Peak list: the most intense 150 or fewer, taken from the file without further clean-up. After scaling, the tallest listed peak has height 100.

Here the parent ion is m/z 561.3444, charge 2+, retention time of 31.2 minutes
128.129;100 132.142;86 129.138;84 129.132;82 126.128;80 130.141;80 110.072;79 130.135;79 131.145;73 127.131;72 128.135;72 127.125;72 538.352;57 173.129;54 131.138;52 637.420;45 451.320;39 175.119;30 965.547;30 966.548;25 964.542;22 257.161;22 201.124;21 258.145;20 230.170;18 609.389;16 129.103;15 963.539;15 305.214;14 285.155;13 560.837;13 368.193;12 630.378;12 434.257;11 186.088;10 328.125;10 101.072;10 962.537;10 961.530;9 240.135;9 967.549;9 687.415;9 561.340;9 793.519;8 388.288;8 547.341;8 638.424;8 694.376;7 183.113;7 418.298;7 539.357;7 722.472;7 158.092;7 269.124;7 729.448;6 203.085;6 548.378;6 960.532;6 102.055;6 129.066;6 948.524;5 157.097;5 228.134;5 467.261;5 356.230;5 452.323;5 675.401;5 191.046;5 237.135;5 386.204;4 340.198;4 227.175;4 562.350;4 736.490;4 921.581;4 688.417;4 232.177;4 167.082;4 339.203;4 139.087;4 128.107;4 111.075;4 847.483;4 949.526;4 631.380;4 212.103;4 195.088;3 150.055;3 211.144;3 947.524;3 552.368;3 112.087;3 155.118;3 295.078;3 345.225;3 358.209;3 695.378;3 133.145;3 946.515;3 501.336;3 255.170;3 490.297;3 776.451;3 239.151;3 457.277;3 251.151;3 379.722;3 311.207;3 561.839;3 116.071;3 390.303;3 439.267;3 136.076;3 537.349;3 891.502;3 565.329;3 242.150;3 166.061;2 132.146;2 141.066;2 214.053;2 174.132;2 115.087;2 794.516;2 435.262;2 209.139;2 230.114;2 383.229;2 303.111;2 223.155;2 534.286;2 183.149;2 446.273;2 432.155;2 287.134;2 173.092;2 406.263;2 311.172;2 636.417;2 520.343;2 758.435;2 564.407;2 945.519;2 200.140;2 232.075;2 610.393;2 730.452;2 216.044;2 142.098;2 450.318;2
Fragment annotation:
- 451.320: y1
- 538.352: y2
- 637.420: y3
- 736.490: y4
- 793.519: y5
- 201.124: b2
- 258.145: b3
- 386.204: b5
- 520.343: y2-H2O
- 183.113: b2-H2O
- 240.135: b3-H2O
- 311.172: b4-H2O
- 368.193: b5-H2O
- 467.261: b6-H2O
- 173.129: a2
- 358.209: a5
- 186.088: int(GAG)
- 228.134: int(VGA)
- 285.155: int(VGAG)
- 305.214: tag ion
- 126.128: reporter ion
- 127.125: reporter ion
- 127.131: reporter ion
- 128.129: reporter ion
- 128.135: reporter ion
- 129.132: reporter ion
- 129.138: reporter ion
- 130.135: reporter ion
- 130.141: reporter ion
- 131.138: reporter ion
- 131.145: reporter ion
- 132.142: reporter ion
- 132.146: reporter ion
- 133.145: reporter ion
- 174.132: a2 isotope
- 452.323: y1 isotope
- 539.357: y2 isotope
- 638.424: y3 isotope
- 794.516: y5 isotope
Sequence: TVGAGVVSK[TMTpro] (confidence 0.99)
Chemical formula: C43[13C]7H89N11[15N]2O15 | Theoretical neutral mass: 1120.6777 Da | Matched intensity: 65% | Bonds covered: 7 of 8

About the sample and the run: Taxonomy: Arabidopsis thaliana. The study asks how autophagy contributes to acquired thermotolerance in Arabidopsis lacking the HSP70 co-chaperone FES1a. atg7 and atg7 fes1a seedlings were heat-acclimated, exposed to lethal heat stress and allowed to recover for 24 h, with unstressed seedlings as controls, in three biological replicates. Proteomes were compared by TMT quantitative proteomics. The sample: material: seedlings; medium: MS solid medium. Proteolysis was carried out with trypsin. Note that the data were acquired on Q Exactive HF with HCD fragmentation.